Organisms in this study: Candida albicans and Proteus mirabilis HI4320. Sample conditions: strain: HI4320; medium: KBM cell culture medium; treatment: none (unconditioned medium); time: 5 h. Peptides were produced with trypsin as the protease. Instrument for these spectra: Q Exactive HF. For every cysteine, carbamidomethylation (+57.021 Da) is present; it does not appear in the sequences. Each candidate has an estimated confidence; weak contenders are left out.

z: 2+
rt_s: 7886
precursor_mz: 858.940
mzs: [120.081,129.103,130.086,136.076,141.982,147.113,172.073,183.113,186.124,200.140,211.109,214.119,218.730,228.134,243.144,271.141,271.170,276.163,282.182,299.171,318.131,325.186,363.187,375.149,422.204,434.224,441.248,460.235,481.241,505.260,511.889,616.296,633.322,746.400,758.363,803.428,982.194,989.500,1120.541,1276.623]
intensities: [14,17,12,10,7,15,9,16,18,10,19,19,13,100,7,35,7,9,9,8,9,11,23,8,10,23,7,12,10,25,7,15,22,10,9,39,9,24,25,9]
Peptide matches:
- INVNGVMWGIQAASEK (prob. 99%)
Elemental formula: C75H121N21O23S
Organism: Proteus mirabilis
Measured neutral mass: 1715.865 Da
Residues the ladder does not order: I1-N2, V3-N4, G5-V6, S14-E15
Peak annotations:
  129.103 y1-H2O
  130.086 y1-NH3
  147.113 y1
  172.073 int(NG)
  186.124 int(NV-CO)
  200.140 a2
  211.109 b2-NH3
  214.119 int(NV)
  228.134 b2
  271.141 int(VNG)
  299.171 int(GIQ)
  363.187 y3
  375.149 int(MWG)
  434.224 y4
  441.248 b4
  481.241 b5-NH3
  505.260 y5
  616.296 y6-NH3
  633.322 y6
  746.400 y7
  803.428 y8
  989.500 y9
  1120.541 y10
  1276.623 y12